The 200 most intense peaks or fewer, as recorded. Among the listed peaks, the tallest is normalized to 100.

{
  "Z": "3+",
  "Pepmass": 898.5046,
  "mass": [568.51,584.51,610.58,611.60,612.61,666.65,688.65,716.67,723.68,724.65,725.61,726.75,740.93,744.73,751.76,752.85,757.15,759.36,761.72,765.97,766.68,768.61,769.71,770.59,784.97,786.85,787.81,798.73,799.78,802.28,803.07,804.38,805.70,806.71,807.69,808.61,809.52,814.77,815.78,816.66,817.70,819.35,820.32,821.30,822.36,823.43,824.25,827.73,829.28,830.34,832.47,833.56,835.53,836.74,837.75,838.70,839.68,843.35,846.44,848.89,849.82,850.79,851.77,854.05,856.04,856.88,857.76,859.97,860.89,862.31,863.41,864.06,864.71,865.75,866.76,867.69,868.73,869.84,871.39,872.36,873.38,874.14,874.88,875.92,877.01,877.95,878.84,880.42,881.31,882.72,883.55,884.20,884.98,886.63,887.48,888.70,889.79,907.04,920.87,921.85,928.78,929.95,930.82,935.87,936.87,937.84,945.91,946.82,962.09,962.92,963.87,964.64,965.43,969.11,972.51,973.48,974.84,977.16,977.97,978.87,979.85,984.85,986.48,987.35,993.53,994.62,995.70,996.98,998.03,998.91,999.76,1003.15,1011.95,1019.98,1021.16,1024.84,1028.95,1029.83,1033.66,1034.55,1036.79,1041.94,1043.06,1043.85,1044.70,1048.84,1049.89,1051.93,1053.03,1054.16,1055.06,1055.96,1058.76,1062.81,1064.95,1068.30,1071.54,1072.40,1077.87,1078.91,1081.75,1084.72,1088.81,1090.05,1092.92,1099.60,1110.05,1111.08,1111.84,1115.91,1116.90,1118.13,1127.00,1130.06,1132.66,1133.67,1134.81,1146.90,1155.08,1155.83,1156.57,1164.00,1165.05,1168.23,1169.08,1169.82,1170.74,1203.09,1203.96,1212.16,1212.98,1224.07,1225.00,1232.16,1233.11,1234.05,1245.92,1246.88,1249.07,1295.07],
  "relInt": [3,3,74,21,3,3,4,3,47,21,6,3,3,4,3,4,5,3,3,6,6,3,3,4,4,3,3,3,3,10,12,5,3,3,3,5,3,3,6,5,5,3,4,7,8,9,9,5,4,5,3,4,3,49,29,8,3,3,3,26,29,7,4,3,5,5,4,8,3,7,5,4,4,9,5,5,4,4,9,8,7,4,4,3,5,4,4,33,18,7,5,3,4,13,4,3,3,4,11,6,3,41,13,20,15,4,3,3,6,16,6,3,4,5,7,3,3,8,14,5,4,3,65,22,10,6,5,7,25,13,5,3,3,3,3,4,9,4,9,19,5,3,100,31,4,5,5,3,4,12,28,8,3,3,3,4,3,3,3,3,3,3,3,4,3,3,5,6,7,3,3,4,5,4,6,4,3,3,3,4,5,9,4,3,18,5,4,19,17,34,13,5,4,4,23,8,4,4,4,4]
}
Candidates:
1. GFLGKDQLDSALEGVDLVIIPAGIPR - 90%
Modifications: none; Molecular formula: C122H201N31O37; Precursor error: +4.5 ppm; From protein: Malate dehydrogenase (MDH1-1, D8RHW2); Position in protein: 91-116; Protein's organism: Selaginella moellendorffii; Residues whose order the peaks leave open: G1-V15, D16-L17, P21-I24, P25-R26
Peak annotations: y6 at 610.58; y7 at 723.68; y8 at 836.74; y9 at 935.87; y11 at 1164.00; b17^2 at 880.42; b18^2 at 929.95; b19^2 at 986.48; b20^2 at 1043.06; b24^2 at 1212.16; b18-H2O^2 at 920.87; y6 iso1 at 611.60; y7 iso1 at 724.65; y8 iso1 at 837.75; y9 iso1 at 936.87; y11 iso1 at 1165.05

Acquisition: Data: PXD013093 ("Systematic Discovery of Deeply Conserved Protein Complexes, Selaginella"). Source species: Selaginella moellendorffii. Sample details: run type: fraction series; material: green tissue; extract: native protein extract, size exclusion chromatography; fraction: SEC fraction 20. The peptides come from proteins digested with trypsin. Tandem mass spectra were obtained on Orbitrap Fusion Lumos. Fragment tolerance: 0.5 m/z.